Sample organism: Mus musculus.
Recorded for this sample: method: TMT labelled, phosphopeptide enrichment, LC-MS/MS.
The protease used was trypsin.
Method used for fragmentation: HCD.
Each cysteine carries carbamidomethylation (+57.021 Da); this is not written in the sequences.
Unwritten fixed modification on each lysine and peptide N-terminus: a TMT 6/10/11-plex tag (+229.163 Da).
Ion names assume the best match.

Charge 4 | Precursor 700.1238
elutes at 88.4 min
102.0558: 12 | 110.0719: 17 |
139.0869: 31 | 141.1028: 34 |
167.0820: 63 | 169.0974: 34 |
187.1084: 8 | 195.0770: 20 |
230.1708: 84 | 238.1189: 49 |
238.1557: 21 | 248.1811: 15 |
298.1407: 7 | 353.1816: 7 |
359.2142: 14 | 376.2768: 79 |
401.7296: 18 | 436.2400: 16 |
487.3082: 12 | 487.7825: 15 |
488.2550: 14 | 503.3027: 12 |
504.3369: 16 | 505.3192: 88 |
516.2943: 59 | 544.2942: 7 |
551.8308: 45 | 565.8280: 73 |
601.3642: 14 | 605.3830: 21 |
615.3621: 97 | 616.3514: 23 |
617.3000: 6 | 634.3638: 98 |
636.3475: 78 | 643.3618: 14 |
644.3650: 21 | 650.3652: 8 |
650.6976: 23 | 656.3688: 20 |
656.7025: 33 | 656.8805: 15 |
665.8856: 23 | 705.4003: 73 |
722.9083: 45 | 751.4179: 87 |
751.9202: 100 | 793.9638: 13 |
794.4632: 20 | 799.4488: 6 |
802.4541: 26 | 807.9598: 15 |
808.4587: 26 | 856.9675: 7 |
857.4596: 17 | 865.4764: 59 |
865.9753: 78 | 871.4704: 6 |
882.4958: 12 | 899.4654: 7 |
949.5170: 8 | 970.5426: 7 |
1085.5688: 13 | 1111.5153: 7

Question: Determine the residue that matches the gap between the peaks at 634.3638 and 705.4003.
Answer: Gap: 71.0365 | Match: alanine (A) | Residue mass: 71.0371

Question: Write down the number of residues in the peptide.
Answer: A total of 19 residues.

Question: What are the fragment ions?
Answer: y1 (376.2768); y2 (505.3192); y3 (634.3638); y4 (705.4003); y5 (802.4541); y5^2 (401.7296); b1 (359.2142); b2 (488.2550); b3 (617.3000); b4^2 (487.7825); b5^2 (516.2943); b6^2 (565.8280); b7^2 (615.3621); b8^2 (665.8856); b9^2 (722.9083); b10^2 (751.4179); b11^2 (807.9598); b12^2 (865.4764); y2-H2O (487.3082); y3-H2O (616.3514); y6-H3PO4 (871.4704); y6-H3PO4^2 (436.2400); y7-H3PO4 (970.5426); y8-H3PO4 (1085.5688); b8-H2O^2 (656.8805); b11-NH3^2 (799.4488); b12-NH3^2 (856.9675); b14-H3PO4^2 (949.5170); internal PA-CO (141.1028); internal PA (169.0974); internal PAE (298.1407); imm(E) (102.0558); intact tag (230.1708); b10^2+i (751.9202); b11^2+i (808.4587); b12^2+i (865.9753)

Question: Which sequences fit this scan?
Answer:
- EEEKGVVTNGLDVS(ph)PAEEK, probability 99%

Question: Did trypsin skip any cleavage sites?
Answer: The count is 1, after K4.

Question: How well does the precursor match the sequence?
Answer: theoretical_mz=700.1173; error=+9.2 ppm.